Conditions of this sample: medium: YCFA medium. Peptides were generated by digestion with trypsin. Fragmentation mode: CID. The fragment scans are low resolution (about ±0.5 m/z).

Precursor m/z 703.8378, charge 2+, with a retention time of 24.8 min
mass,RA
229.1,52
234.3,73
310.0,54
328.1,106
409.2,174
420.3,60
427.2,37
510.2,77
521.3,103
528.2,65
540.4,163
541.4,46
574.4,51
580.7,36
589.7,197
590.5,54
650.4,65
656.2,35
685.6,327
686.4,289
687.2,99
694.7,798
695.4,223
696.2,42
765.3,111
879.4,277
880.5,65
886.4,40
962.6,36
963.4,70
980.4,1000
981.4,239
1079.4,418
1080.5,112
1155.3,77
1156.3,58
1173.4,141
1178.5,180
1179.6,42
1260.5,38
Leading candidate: EVVVTNDETGESK (99%)
Molecular formula: C57H95N15O26
Backbone bonds with an ion: 9 of 12
Protein's organism: Butyrivibrio fibrisolvens
Fragment annotation: 229.1 = b2, 234.3 = y2, 310.0 = b3-H2O, 328.1 = b3, 409.2 = b4-H2O, 420.3 = y4, 427.2 = b4, 510.2 = b5-H2O, 521.3 = y5, 528.2 = b5, 540.4 = y10++, 580.7 = y11-H2O++, 589.7 = y11++, 650.4 = y6, 694.7 = parent-H2O++, 765.3 = y7, 879.4 = y8, 880.5 = y8 isotope, 886.4 = b8, 963.4 = y9-NH3, 980.4 = y9, 981.4 = y9 isotope, 1079.4 = y10, 1080.5 = y10 isotope, 1155.3 = b11-H2O, 1173.4 = b11, 1178.5 = y11, 1179.6 = y11 isotope